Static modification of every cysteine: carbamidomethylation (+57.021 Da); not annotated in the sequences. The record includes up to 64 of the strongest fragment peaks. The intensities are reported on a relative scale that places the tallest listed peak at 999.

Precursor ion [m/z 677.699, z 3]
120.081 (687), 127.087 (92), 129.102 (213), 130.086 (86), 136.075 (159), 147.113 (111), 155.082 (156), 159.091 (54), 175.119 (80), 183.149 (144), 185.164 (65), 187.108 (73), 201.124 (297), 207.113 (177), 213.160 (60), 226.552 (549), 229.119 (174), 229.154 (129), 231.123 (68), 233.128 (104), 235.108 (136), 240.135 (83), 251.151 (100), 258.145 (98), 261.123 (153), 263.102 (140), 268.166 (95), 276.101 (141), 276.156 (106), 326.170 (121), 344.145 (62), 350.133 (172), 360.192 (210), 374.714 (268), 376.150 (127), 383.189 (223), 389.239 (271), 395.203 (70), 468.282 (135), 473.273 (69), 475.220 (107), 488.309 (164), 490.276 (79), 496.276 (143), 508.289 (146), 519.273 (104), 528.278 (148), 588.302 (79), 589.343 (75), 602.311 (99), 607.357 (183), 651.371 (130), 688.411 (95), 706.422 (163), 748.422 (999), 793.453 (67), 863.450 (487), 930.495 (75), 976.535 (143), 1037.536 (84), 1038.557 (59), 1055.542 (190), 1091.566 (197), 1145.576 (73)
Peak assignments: y1 +K = 147.11 | y2 +E = 276.16 | y3 +L = 389.24 | y4 +V = 488.31 | y5 +Y = 651.37 | y6 +P = 748.42 | y6++ = 374.71 | y7 +D = 863.45 | y8 +I = 976.54 | y9 +D = 1091.57 | b2 +EK = 258.15 | b3 +H = 395.20 | b4 +I = 508.29 | b5 +V = 607.36 | b6 +V = 706.42 | b7 +S = 793.45 | b9 +FD = 1055.54 | b9++ = 528.28 | y1-H2O = 129.10 | y1-NH3 = 130.09 | b2-H2O = 240.14 | b4-H2O = 490.28 | b5-H2O = 589.34 | b6-H2O = 688.41 | b9-H2O = 1037.54 | b9-H2O++ = 519.27 | IV-CO internal = 185.16 | VS internal = 187.11 | DI-CO internal = 201.12 | SF-CO internal = 207.11 | IV internal = 213.16 | DI internal = 229.12 | PY-CO internal = 233.13 | SF internal = 235.11 | HI internal = 251.15 | PY internal = 261.12 | FD internal = 263.10 | IDP internal = 326.17 | DID internal = 344.15 | SFD internal = 350.13 | PYV internal = 360.19 | DPY internal = 376.15 | PYVL internal = 473.27 | DPYV internal = 475.22 | F immonium = 120.08 | Y immonium = 136.08
Peptide: EKHIVVSFDIDPYVLEK
Estimated confidence: 0.99
PTMs: none
Formula: C95H147N21O28
Calculated monoisotopic mass: 2030.0724 Da
Intensity explained: 77%
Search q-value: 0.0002
Protein match: 3-methyl-2-oxobutanoate dehydrogenase subunit VorB (CBS1_01015, A0ABX5QPV0)
Measured neutral mass: 2030.075 Da
Residues whose order the peaks leave open: E1-K2

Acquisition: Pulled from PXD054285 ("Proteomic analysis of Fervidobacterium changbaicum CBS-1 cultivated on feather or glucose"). Taxon: Fervidobacterium changbaicum. The sample: strain: CBS-1; genome: CP026721. Protease: trypsin. Instrument: Orbitrap Exploris 480.